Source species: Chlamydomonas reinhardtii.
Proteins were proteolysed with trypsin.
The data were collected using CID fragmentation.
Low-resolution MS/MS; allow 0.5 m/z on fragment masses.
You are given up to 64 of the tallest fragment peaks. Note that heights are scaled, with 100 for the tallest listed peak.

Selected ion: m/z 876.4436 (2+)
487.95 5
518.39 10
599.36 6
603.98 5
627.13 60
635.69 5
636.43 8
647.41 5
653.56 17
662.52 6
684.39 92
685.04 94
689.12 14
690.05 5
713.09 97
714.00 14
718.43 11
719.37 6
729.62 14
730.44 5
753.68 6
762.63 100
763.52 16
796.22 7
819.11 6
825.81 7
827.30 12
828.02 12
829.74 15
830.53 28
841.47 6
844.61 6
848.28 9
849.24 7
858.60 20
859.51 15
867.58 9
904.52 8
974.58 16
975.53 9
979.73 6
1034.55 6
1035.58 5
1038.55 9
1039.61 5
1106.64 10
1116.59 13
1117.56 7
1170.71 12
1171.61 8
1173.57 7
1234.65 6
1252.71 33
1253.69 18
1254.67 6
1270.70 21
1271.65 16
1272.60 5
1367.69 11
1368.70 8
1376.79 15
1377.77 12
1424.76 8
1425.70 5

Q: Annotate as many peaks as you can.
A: y4 at 518.39, b7 at 636.43, y5 at 647.41, y13++ at 684.39, y14++ at 713.09, y6 at 718.43, y6 isotope at 719.37, y15++ at 762.63, y16++ at 827.30, b9-H2O at 830.53, b9 at 848.28, b9 isotope at 849.24, parent-H2O++ at 867.58, y8 at 904.52, b11 at 1034.55, y10 at 1116.59, y10 isotope at 1117.56, y11 at 1173.57, b13 at 1234.65, y12 at 1270.70, y12 isotope at 1271.65, y13 at 1367.69, y13 isotope at 1368.70, y14 at 1424.76, y14 isotope at 1425.70

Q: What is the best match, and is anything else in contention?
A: VEVGPPGPDSVAETIER
Conf.: confident

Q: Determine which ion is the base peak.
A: At m/z 762.63: y15++, corresponding to the last 15 residues (VGPPGPDSVAETIER), charge 2+.

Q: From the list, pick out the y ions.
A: y4, y5, y6, y8, y10, y11, y12, y13, y14, y15 and y16.

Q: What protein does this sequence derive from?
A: Uncharacterized protein (CHLRE_10g463700v5, A0A2K3DC35), residues 96 to 112.